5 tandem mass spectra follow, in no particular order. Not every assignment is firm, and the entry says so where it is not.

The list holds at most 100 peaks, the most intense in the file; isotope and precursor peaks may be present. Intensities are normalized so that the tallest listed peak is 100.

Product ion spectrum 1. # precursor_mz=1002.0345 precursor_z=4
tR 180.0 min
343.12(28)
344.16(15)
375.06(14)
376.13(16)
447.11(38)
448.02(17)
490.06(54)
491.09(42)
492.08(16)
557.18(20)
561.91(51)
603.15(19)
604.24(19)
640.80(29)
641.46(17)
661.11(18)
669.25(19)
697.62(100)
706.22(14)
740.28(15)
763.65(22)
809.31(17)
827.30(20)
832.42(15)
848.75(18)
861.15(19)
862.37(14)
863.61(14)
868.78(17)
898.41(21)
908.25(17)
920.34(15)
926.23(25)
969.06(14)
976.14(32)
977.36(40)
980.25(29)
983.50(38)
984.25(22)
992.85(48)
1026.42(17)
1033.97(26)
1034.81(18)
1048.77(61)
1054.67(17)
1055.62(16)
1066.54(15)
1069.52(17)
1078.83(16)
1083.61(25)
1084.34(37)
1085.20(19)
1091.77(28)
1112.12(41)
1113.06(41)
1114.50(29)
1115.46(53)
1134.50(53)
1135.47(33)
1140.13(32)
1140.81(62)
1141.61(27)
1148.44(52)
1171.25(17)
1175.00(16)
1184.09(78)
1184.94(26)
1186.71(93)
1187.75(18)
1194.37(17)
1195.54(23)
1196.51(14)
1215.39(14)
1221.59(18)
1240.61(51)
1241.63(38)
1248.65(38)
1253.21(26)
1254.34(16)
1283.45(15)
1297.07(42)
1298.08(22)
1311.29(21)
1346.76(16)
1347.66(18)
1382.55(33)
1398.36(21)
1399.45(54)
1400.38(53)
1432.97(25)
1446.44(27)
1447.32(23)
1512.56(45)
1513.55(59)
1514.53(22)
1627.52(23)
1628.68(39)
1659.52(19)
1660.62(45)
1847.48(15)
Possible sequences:
1. [TMT6plex]-DPGGGAGAITVASHSK[TMT6plex]AVVSQAWREEVAAPGAVGGER selected as M+2 | 45%
2. another sequence or form | 55%
Explained peaks: 983.50 (y11), 1026.42 (b10), 1248.65 (y22^2), 1446.44 (b25^2), 1660.62 (y31^2)

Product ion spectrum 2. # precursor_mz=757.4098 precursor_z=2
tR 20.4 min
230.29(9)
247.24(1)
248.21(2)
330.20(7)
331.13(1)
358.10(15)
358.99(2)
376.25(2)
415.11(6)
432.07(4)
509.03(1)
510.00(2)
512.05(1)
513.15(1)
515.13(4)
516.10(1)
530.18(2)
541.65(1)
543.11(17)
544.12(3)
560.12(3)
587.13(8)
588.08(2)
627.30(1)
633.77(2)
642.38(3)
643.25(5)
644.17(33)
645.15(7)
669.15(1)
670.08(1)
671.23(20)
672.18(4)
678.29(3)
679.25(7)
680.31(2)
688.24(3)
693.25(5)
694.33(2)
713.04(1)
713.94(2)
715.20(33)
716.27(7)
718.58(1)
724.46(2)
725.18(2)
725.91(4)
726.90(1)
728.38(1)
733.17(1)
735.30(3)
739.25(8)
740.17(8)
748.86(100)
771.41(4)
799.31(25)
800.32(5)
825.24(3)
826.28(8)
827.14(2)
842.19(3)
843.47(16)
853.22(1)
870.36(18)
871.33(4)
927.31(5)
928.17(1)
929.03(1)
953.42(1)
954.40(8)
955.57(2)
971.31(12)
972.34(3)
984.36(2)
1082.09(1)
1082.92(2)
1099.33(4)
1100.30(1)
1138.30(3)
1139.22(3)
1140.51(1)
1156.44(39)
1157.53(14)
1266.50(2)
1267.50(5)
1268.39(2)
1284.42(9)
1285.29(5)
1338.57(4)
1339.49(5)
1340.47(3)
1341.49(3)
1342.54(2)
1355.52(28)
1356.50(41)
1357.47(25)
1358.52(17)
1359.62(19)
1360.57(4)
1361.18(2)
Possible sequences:
1. [TMT6plex]-QGQQQAGGD[Dehydrated]GK[TMT6plex] | 85%
2. another sequence or form | 15%
Mods: a TMT 6/10/11-plex tag on the N-terminus, dehydration on D9 and a TMT 6/10/11-plex tag on K11; Elemental formula: C57[13C]8H106N18[15N]2O21; Calculated monoisotopic mass: 1512.8050 Da; Mass error: -0.0 ppm; Matched intensity: 44%; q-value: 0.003
Explained peaks: 330.20 (a1), 515.13 (a3), 530.18 (y3), 543.11 (b3), 544.12 (b3+i), 587.13 (y4), 588.08 (y4+i), 643.25 (a4), 644.17 (y5), 645.15 (y5+i), 671.23 (b4), 672.18 (b4+i), 715.20 (y6), 716.27 (y6+i), 799.31 (b5), 800.32 (b5+i), 825.24 (y7-H2O), 826.28 (y7-NH3), 827.14 (y7-NH3+i), 843.47 (y7), 870.36 (b6), 871.33 (b6+i), 927.31 (b7), 928.17 (b7+i), 954.40 (y8-NH3), 955.57 (y8-NH3+i), 971.31 (y8), 972.34 (y8+i), 1099.33 (y9), 1100.30 (y9+i), 1156.44 (y10), 1157.53 (y10+i)

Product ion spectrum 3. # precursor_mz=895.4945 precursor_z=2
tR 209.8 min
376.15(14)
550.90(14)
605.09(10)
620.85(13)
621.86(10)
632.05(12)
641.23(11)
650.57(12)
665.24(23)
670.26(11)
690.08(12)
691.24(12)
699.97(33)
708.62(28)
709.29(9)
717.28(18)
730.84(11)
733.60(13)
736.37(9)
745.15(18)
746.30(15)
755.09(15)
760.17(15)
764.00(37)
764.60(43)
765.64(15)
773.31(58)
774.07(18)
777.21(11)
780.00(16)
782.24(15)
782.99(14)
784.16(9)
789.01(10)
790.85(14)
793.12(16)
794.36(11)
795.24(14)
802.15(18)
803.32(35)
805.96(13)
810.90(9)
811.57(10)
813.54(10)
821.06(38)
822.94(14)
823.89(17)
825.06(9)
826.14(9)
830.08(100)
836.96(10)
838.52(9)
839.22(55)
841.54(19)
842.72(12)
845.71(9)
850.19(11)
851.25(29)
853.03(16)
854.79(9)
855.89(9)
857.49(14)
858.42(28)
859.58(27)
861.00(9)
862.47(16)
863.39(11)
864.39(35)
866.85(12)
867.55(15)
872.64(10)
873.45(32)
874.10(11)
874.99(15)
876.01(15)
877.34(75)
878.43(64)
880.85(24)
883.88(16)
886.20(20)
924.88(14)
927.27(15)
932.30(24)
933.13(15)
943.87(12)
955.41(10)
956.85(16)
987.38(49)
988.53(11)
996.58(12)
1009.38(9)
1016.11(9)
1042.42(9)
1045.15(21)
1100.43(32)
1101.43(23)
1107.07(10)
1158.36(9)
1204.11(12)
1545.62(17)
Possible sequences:
1. [TMT6plex]-ITGMLLEIDNSELL | 80%
2. another sequence or form | 20%
Explained peaks: 632.05 (b4), 690.08 (y6), 717.28 (a5), 745.15 (b5), 803.32 (y7), 858.42 (b6), 886.20 (precursor-H2O^2), 932.30 (y8), 933.13 (y8+i), 987.38 (b7), 988.53 (b7+i), 1100.43 (b8), 1101.43 (b8+i), 1158.36 (y10), 1545.62 (b12)

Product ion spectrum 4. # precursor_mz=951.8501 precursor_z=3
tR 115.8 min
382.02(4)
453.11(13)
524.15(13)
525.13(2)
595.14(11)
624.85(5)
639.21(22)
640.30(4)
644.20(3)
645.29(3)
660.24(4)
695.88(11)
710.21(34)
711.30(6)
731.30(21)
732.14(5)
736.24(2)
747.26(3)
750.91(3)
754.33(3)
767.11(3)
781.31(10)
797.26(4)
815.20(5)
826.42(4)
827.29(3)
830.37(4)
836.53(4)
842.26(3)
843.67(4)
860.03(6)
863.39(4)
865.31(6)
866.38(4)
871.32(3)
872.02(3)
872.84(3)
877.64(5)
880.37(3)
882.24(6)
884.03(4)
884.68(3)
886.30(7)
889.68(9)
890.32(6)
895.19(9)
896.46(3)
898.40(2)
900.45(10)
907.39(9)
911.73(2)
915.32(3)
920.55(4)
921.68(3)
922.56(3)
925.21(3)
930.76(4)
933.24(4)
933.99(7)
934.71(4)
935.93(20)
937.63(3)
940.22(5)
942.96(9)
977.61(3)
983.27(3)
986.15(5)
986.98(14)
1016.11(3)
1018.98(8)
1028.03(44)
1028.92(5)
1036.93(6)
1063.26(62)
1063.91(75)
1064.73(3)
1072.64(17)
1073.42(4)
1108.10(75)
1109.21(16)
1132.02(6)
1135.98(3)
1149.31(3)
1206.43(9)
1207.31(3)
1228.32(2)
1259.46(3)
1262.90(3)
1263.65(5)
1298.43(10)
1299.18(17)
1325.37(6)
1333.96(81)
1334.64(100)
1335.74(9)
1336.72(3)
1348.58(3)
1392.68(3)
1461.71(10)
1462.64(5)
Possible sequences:
1. [TMT6plex]-AFLADPSAFVAAAPVAAATTAAPAAAAAPA | 90%
Mods: a TMT 6/10/11-plex tag on the N-terminus; Elemental formula: C128[13C]4H206N31[15N]O38; Calculated monoisotopic mass: 2852.5275 Da; Mass error: +0.3 ppm; Matched intensity: 54%; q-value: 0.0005
Explained peaks: 453.11 (y6-H2O), 524.15 (y7-H2O), 525.13 (y7-H2O+i), 639.21 (y8), 640.30 (y8+i), 695.88 (b12^2), 710.21 (y9), 711.30 (y9+i), 731.30 (b13^2), 747.26 (b5), 781.31 (y10), 826.42 (b6-H2O), 827.29 (b6-H2O+i), 882.24 (y11), 900.45 (b17^2), 935.93 (b18^2), 983.27 (y12), 986.98 (b19^2), 1028.03 (b20-H2O^2), 1063.91 (b21-H2O^2), 1072.64 (b21^2), 1108.10 (b22^2), 1299.18 (b27^2), 1334.64 (b28^2), 1392.68 (y17), 1461.71 (b13), 1462.64 (b13+i)

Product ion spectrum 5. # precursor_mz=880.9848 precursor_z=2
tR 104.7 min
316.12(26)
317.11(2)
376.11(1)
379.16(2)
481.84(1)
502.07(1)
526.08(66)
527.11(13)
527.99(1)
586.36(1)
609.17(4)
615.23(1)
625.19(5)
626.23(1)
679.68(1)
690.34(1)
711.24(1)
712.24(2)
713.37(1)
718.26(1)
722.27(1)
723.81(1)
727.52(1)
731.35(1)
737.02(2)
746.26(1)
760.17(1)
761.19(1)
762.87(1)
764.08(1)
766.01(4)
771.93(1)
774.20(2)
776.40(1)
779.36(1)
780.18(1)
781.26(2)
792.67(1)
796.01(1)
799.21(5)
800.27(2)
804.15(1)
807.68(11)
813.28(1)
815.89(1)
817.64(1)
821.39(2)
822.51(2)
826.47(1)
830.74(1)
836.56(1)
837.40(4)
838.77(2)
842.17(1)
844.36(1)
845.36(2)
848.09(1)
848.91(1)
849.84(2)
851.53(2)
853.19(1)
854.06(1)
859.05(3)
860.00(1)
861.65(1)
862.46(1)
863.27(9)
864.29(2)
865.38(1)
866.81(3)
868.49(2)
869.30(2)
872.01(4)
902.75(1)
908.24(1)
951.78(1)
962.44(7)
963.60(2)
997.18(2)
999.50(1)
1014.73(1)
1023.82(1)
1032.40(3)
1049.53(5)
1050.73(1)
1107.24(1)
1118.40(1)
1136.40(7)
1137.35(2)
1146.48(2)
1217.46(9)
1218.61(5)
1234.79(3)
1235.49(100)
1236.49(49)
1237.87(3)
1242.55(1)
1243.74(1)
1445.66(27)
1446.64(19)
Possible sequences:
1. [TMT6plex]-IFTASNVSSVPLPAE | 90%
Mods: a TMT 6/10/11-plex tag on the N-terminus; Elemental formula: C77[13C]4H130N17[15N]O25; Calculated monoisotopic mass: 1759.9559 Da; Mass error: -0.5 ppm; Matched intensity: 74%; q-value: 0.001
Explained peaks: 316.12 (y3), 526.08 (y5), 527.11 (y5+i), 625.19 (y6), 626.23 (y6+i), 799.21 (y8), 800.27 (y8+i), 863.27 (b6), 864.29 (b6+i), 872.01 (precursor-H2O^2), 962.44 (b7), 963.60 (b7+i), 1032.40 (b8-NH3), 1049.53 (b8), 1136.40 (b9), 1137.35 (b9+i), 1217.46 (b10-H2O), 1235.49 (b10), 1236.49 (b10+i), 1445.66 (b12), 1446.64 (b12+i)

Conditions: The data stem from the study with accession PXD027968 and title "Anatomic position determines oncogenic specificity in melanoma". Sample from Homo sapiens. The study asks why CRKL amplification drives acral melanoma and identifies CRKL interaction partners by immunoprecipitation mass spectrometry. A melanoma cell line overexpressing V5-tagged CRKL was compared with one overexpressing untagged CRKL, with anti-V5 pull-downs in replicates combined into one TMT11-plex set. Cell lysis, anti-V5 immunoprecipitation on Protein G beads, on-bead trypsin/LysC digestion, TMT11-plex labelling, high-pH reversed-phase fractionation into 4 fractions; EASY-nLC 1200 with Orbitrap Fusion Lumos, MS3 SPS. Experimental condition: strain: WM3918; material: melanoma cells; genotype: CRKL overexpression; extract: anti-V5 immunoprecipitation; multiplexed groups: V5-tagged CRKL bait (6 replicates) and untagged CRKL control (5 replicates). Digestion protease: trypsin. The mass spectrometer used was Orbitrap Fusion Lumos, with CID as the fragmentation method. Fragment m/z values are accurate only to about 0.5.